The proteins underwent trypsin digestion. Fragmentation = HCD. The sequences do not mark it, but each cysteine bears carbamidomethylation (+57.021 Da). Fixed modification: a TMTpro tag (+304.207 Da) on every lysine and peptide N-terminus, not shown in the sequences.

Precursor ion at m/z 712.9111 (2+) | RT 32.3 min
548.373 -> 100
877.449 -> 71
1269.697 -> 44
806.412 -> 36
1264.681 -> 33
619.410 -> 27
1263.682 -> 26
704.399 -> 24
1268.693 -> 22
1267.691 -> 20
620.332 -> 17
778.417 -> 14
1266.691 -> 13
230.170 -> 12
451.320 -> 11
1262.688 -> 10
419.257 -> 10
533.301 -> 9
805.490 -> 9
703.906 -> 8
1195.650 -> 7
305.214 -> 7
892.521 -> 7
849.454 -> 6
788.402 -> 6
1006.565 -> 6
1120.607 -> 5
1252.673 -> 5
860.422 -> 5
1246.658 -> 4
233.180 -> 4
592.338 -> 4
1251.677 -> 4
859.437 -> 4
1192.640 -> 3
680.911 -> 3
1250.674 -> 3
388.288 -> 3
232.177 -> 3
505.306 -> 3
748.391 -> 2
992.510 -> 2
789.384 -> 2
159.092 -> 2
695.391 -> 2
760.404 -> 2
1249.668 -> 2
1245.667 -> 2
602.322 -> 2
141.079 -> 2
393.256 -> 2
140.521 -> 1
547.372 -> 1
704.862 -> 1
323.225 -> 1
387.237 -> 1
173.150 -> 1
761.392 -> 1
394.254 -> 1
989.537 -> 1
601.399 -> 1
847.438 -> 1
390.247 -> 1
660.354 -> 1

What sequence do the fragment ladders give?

Precursor: m/z 712.9111; charge: 2+; neutral mass: 1423.808 Da.

y ions: C-terminus first, starting mass water plus a proton (19.018):
y1 451.320: +432.302 = K(+304.21)
y2 548.373: +97.053 = P
y3 619.410: +71.037 = A
y4 805.490: +186.080 = W
y5 892.521: +87.031 = S
y6 1006.565: +114.044 = N
The gap from the last y ion to the whole peptide (MH+) is 418.25, which corresponds to N with the terminal +304.21

Stepping through the b ions from the N-terminus, beginning from a proton (1.007):
b1 419.257: +418.250 = N with the terminal +304.21
b2 533.301: +114.044 = N
b3 620.332: +87.031 = S
b4 806.412: +186.080 = W
b5 877.449: +71.037 = A
From the last b ion up to MH+ less water: 529.36 = perhaps K(+304.21) + P (order unknown)

The matched peptide reads NNSWAPK and has a calculated mass of 1423.807 Da.

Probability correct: 0.99
Ions assigned:
y(1): 451.320
y(2): 548.373
y(3): 619.410
y(4): 805.490
y(5): 892.521
y(6): 1006.565
b(1): 419.257
b(2): 533.301
b(3): 620.332
b(4): 806.412
b(5): 877.449
y(3)-H2O: 601.399
y(6)-NH3: 989.537
b(3)-H2O: 602.322
b(4)-H2O: 788.402
b(4)-NH3: 789.384
b(5)-H2O: 859.437
b(5)-NH3: 860.422
a(2): 505.306
a(3): 592.338
a(4): 778.417
a(5): 849.454
precursor-H2O++: 703.906
precursor-NH3++: 704.399
imm W: 159.092
intact tag: 305.214